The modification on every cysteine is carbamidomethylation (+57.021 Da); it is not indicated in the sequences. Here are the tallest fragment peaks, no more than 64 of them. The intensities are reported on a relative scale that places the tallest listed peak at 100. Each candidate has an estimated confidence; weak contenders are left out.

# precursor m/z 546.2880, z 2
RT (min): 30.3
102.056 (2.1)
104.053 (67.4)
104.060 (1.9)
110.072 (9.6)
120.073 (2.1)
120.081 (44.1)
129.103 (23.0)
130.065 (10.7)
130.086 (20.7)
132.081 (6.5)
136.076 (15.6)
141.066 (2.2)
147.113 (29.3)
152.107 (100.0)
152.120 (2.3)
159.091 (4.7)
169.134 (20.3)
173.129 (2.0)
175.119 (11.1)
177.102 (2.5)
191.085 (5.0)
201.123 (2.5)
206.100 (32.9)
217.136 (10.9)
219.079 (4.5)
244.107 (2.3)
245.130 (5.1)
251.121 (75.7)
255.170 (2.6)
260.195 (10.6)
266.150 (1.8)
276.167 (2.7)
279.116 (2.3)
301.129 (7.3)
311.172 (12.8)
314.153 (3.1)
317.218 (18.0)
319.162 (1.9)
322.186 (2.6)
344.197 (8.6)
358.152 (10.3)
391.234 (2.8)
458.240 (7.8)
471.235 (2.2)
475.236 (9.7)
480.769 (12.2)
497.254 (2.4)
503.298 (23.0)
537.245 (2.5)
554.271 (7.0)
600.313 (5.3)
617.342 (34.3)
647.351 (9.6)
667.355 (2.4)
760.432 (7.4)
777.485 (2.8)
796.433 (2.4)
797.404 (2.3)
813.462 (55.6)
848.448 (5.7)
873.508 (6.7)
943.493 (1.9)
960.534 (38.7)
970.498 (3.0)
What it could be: {"MFK(+68.03)NWGLK": "99%"}
PTMs: crotonylation on K3
Chemical formula: C53H78N12O11S
Explained intensity: 63%
Cleavages seen: 7 of 7
Protein: Bacterioferritin (bfr, P0ABD3)
Position in protein: 31-38
Peaks accounted for: immonium M = 104.05, immonium F = 120.08, y1-H2O = 129.10, y1-NH3 = 130.09, y1 = 147.11, immonium W = 159.09, internal WG = 244.11, a2 = 251.12, y2 = 260.20, b2 = 279.12, internal NW = 301.13, internal K(+68.03)N = 311.17, y3 = 317.22, internal FK(+68.03) = 344.20, internal NWG = 358.15, internal FK(+68.03)N = 458.24, internal NWGL = 471.24, b3 = 475.24, y7 2+ = 480.77, internal K(+68.03)NW = 497.25, y4 = 503.30, internal K(+68.03)NWG = 554.27, y5-NH3 = 600.31, y5 = 617.34, y6-NH3 = 796.43, y6 = 813.46, y7 = 960.53

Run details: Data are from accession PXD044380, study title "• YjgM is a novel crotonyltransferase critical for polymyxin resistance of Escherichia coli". The sample derives from Escherichia coli. The sample: material: whole-cell protein; genotype: wild type; extract: crotonyl-lysine peptide enrichment. Digestion enzyme: trypsin. The fragmentation method was HCD, and the measurements were made on Q Exactive.